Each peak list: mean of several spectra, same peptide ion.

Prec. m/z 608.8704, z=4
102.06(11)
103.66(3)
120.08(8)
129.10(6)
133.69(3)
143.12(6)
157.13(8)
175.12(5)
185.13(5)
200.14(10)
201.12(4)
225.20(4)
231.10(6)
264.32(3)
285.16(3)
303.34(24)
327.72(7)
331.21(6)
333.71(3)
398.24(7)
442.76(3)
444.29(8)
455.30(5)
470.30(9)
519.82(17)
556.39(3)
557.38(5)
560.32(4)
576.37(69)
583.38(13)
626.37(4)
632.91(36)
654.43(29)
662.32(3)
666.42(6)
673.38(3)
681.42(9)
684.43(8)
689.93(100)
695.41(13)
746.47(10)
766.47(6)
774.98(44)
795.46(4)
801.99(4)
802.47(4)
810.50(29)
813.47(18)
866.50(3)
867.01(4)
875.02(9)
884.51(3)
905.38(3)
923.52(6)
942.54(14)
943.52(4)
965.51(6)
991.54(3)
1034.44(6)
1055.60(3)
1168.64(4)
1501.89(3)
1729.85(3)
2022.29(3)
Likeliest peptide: KVEILTEAGINIIERVPLIVGR
Chance of being right: 99%
Modifications: none | Molecular formula: C110H194N30O31 | Bonds covered: 16 of 21 | Stretches of unproven order: K1-I4, R15-V16, V20-G21
What each peak is: 689.93 = y12++ | 576.37 = y10++ | 774.98 = y14++ | 632.91 = y11++ | 810.50 = y15++ | 654.43 = y6 | 813.47 = b7 | 519.82 = y9++ | 583.38 = b5 | 102.06 = immonium E | 746.47 = y13++ | 875.02 = y16++ | 681.42 = y12-NH3++ | 470.30 = b4 | 444.29 = y4 | 684.43 = b6 | 327.72 = y6++ | 398.24 = b7-H2O++ | 331.21 = y3 | 766.47 = y14-NH3++ | 231.10 = TE internal | 923.52 = b9-H2O | 666.42 = b6-H2O | 455.30 = y8++ | 175.12 = y1 | 557.38 = y5 | 1168.64 = b11 | 795.46 = b7-H2O | 801.99 = y15-NH3++ | 884.51 = b8 | 333.71 = b6-H2O++ | 285.16 = GIN internal | 442.76 = b8++ | 866.50 = b8-H2O

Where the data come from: The analysed material came from Escherichia coli. Dissociation method: HCD.